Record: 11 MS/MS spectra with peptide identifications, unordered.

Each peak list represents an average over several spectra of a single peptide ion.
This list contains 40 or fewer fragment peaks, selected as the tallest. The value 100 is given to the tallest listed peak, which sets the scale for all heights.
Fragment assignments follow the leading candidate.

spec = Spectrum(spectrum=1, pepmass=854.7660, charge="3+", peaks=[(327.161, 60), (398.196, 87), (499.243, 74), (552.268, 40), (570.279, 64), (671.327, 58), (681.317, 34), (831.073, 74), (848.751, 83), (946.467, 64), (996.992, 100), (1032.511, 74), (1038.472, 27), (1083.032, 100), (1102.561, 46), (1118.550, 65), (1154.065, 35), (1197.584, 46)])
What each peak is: 1102.561: y9+, 946.467: y16++, 996.992: y17++ +T, 1032.511: y18++ +A, 1083.032: y19++ +T, 1118.550: y20++ +A, 1154.065: y21++ +A, 1197.584: y22++ +S, 831.073: y23+++ +P, 327.161: b4+, 398.196: b5+ +A, 499.243: b6+ +T, 570.279: b7+ +A, 671.327: b8+ +T, 1038.472: b11+ +GFY, 681.317: b14++ +SVH, 552.268: b7-H2O+, 848.751: parent-H2O+++
Best candidate: APSAATATGFYSVHVQEQTELVQK
Probability: 90%
Elemental formula: C113H176N30O38 | Share of listed intensity explained: 100%

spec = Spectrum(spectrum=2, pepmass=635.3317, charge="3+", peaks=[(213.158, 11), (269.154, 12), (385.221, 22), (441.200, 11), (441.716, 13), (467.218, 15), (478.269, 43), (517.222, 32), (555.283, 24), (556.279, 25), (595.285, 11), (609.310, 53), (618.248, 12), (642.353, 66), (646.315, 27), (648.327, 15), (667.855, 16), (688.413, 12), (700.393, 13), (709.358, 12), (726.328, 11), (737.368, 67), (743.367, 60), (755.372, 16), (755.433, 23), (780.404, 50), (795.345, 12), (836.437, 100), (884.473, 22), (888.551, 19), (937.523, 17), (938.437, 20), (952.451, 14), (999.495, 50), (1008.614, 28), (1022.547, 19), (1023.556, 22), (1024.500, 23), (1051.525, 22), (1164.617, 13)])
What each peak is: 478.269: y4+, 609.310: y5+ +M, 737.368: y6+ +Q, 836.437: y7+ +V, 1022.547: y9+ +SV, 555.283: b7+, 467.218: b6-NH3+, 952.451: b12-NH3+, 1023.556: y9+ isotope
Best candidate: AQAAAAAQAGASVVQMFVGR
Probability: 90%
Elemental formula: C81H134N26O25S | Share of listed intensity explained: 34%

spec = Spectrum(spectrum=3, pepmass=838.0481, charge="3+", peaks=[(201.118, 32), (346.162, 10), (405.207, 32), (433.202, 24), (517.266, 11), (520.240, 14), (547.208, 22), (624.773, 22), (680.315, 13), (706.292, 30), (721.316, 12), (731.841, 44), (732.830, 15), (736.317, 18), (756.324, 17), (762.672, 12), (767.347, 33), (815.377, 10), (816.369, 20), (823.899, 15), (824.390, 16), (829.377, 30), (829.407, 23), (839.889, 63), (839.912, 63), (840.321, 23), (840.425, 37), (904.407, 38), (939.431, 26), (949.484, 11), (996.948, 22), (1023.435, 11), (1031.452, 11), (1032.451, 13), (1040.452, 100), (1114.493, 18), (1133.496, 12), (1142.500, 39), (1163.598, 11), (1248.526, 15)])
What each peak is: 517.266: y5+, 680.315: y6+ +Y, 1248.526: y12+, 624.773: y12++, 731.841: y14++ +TL, 767.347: y15++ +A, 823.899: y16++ +L, 939.431: y18++ +AC(+57.02), 996.948: y19++ +D, 1040.452: y20++ +S, 1142.500: y22++ +GF, 433.202: b4+, 520.240: b5+ +S, 706.292: b7+ +DA, 815.377: y16-NH3++, 1031.452: y20-H2O++, 1032.451: b10-H2O+, 1133.496: b11-H2O+, 201.118: a2+, 405.207: a4+, 824.390: y16++ isotope
Best candidate: DLGFSDAC(+57.02)LATLSSEGAHYGESPK
Probability: 90%
Elemental formula: C107H162N28O40S | Share of listed intensity explained: 54%

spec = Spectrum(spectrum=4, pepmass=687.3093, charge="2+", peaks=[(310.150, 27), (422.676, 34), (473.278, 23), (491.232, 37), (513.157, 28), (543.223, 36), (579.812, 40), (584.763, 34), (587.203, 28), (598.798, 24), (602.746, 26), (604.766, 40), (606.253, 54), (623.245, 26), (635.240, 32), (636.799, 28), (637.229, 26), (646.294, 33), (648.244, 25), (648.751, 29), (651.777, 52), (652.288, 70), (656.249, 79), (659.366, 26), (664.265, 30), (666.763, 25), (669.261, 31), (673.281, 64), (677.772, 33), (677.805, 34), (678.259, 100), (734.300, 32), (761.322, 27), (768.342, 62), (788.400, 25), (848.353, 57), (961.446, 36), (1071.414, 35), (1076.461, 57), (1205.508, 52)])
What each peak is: 491.232: y4+, 606.253: y5+ +D, 734.300: y6+ +Q, 848.353: y7+ +N, 961.446: y8+ +L, 1076.461: y9+ +D, 1205.508: y10+ +E, 651.777: y11++ +P, 768.342: b7+, 1071.414: b10+ +DGM, 623.245: b6-NH3+, 652.288: y11++ isotope
Best candidate: APEDLNQDGMQR
Probability: 99%
Elemental formula: C54H88N18O22S | Share of listed intensity explained: 37%

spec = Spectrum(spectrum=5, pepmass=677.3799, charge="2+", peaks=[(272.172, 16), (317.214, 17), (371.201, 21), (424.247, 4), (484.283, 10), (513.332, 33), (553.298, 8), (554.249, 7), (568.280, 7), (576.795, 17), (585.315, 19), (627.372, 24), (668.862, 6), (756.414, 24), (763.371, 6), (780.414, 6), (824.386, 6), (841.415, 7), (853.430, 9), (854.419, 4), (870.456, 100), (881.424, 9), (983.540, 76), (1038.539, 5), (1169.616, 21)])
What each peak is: 317.214: y3+ +LGK, 513.332: y5+ +PV, 627.372: y6+ +N, 756.414: y7+ +E, 870.456: y8+ +N, 983.540: y9+ +L, 1169.616: y10+ +W, 585.315: y10++, 371.201: b3+ +ALW, 484.283: b4+ +L, 841.415: b7+ +NEN, 853.430: y8-NH3+, 576.795: y10-NH3++, 824.386: b7-NH3+, 668.862: parent-NH3++, 424.247: internal-NPVL, 854.419: y8-NH3+ isotope
Best candidate: ALWLNENPVLGK
Probability: 99%
Elemental formula: C63H100N16O17 | Share of listed intensity explained: 86%

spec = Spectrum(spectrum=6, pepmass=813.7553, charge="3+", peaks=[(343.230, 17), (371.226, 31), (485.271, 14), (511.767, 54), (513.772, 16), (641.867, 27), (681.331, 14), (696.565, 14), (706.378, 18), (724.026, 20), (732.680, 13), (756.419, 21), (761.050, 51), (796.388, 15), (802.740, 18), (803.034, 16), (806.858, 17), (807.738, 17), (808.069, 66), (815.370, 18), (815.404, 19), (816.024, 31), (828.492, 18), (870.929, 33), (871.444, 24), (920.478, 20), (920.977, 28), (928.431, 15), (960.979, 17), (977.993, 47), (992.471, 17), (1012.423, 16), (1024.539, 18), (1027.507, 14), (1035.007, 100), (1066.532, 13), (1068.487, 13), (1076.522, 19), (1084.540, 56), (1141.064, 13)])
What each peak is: 828.492: y8+, 641.867: y11++ +K(+42.01)HF, 706.378: y12++ +E, 870.929: y15++ +DDV, 920.478: y16++ +V, 977.993: y17++ +D, 1035.007: y18++ +N, 1084.540: y19++ +V, 1141.064: y20++ +L, 761.050: y20+++, 371.226: b4+, 485.271: b5+ +N, 1076.522: b20++, 681.331: b7-H2O+, 796.388: b8-H2O+, 343.230: a4+, 807.738: parent-H2O+++, 808.069: parent-NH3+++, 871.444: y15++ isotope, 920.977: y16++ isotope
Best candidate: ASLVNDVDDVEK(+42.01)HFPGTLTAIR
Probability: 90%
Elemental formula: C107H171N29O36 | Share of listed intensity explained: 62%

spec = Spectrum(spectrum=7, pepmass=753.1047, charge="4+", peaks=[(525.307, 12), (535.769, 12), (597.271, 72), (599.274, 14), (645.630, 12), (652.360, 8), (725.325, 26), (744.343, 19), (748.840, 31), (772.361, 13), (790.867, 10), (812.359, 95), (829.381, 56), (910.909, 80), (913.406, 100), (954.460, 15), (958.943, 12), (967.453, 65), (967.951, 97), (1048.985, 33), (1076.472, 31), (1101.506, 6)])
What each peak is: 597.271: y4+, 725.325: y5+ +Q, 812.359: y6+ +S, 913.406: y7+ +T, 1076.472: y8+ +Y, 790.867: y12++, 829.381: b15++, 910.909: b16++ +Y, 967.453: b17++ +L, 1048.985: b18++ +Y, 958.943: b17-NH3++, 748.840: parent-NH3++++, 967.951: b17++ isotope
Best candidate: AKPNISDAEEKDMLDYLYTSQYQMR
Probability: 90%
Elemental formula: C130H201N33O45S2 | Share of listed intensity explained: 86%

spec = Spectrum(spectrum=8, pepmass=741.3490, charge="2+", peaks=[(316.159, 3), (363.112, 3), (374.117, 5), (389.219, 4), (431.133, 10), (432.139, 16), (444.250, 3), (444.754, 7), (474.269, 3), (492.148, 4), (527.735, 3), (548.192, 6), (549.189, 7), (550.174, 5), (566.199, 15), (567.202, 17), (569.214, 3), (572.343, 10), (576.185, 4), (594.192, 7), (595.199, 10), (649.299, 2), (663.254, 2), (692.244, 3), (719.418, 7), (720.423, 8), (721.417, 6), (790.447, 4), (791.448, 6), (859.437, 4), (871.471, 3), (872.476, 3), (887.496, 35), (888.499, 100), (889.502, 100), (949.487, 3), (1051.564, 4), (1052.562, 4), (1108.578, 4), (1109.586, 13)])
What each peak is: 389.219: y3+ +VN(+0.98)R, 720.423: y6+ +FAL, 791.448: y7+ +A, 888.499: y8+ +P, 444.754: y8++, 1051.564: y9+ +Y, 1108.578: y10+ +G, 374.117: b3+ +DEE, 431.133: b4+ +G, 594.192: b5+ +Y, 871.471: y8-NH3+, 576.185: b5-H2O+, 721.417: y6+ isotope, 889.502: y8+ isotope, 1052.562: y9+ isotope
Best candidate: DEEGYPAFALVN(+0.98)R
Probability: 99%
Elemental formula: C66H96N16O23 | Share of listed intensity explained: 60%

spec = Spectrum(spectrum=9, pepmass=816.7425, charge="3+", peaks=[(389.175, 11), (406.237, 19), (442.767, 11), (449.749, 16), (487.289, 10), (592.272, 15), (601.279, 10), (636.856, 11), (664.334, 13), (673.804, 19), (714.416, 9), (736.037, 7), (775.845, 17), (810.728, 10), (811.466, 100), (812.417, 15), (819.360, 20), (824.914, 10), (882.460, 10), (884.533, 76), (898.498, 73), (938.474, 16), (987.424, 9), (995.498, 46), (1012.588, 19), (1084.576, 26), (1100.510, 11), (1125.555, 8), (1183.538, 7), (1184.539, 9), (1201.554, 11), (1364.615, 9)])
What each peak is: 487.289: y4+, 714.416: y6+ +NI, 811.466: y7+ +P, 406.237: y7++, 898.498: y8+ +S, 449.749: y8++, 1084.576: y9+ +W, 987.424: b9+, 1100.510: b10+ +L, 1201.554: b11+ +T, 601.279: b11++, 1364.615: b12+ +Y, 775.845: b13++ +W, 819.360: b14++ +S, 1183.538: b11-H2O+, 1184.539: b11-NH3+, 592.272: b11-H2O++, 673.804: b12-H2O++, 810.728: parent-H2O+++
Best candidate: AMYNLGHAELTYWSPNINVVR
Probability: 90%
Elemental formula: C111H166N30O31S | Share of listed intensity explained: 61%

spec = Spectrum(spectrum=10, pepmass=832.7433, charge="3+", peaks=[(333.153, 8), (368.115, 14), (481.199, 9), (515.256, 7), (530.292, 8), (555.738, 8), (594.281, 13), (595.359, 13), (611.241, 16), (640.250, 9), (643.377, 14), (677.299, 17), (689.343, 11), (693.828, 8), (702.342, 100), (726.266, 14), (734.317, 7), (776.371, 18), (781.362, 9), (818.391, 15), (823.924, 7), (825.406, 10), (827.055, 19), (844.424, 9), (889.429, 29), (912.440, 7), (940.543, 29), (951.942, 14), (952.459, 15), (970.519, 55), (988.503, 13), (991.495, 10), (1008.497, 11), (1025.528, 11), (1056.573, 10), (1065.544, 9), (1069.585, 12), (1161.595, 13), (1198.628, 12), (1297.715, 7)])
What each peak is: 595.359: y5+, 1008.497: y17++, 368.115: b3+ +DDH, 481.199: b4+ +L, 594.281: b5+ +L, 555.738: b9++, 734.317: b12++ +LED, 827.055: parent-NH3+++, 515.256: internal-YTLH
Best candidate: DDHLLSEYHLEDGYTLHLVAR
Probability: 90%
Elemental formula: C111H166N30O36 | Share of listed intensity explained: 16%

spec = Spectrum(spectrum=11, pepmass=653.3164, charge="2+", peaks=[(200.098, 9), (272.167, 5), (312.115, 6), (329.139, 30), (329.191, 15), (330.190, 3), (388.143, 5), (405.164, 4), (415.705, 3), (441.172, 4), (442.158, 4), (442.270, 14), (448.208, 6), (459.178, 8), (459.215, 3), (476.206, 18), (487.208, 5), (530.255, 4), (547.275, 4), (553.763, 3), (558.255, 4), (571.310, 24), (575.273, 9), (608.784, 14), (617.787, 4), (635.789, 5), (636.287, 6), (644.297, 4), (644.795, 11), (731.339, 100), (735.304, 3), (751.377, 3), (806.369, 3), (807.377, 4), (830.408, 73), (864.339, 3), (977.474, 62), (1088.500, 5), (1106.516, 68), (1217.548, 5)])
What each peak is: 272.167: y2+ +PR, 329.191: y3+ +G, 442.270: y4+ +L, 571.310: y5+ +E, 731.339: y6+ +C(+57.02), 830.408: y7+ +V, 415.705: y7++, 977.474: y8+ +F, 1106.516: y9+ +E, 553.763: y9++, 617.787: y10++ +Q, 200.098: b2+ +AQ, 329.139: b3+ +E, 476.206: b4+ +F, 575.273: b5+ +V, 735.304: b6+ +C(+57.02), 864.339: b7+ +E, 1088.500: y9-H2O+, 1217.548: y10-NH3+, 608.784: y10-H2O++, 312.115: b3-NH3+, 459.178: b4-NH3+, 558.255: b5-NH3+, 448.208: a4+, 547.275: a5+, 644.297: parent-H2O++, 644.795: parent-NH3++, 405.164: internal-QEF, 330.190: y3+ isotope
Best candidate: AQEFVC(+57.02)ELGPR
Probability: 99%
Elemental formula: C56H88N16O18S | Share of listed intensity explained: 92%

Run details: Species sampled: Zea mays. How were the ions fragmented? By CID.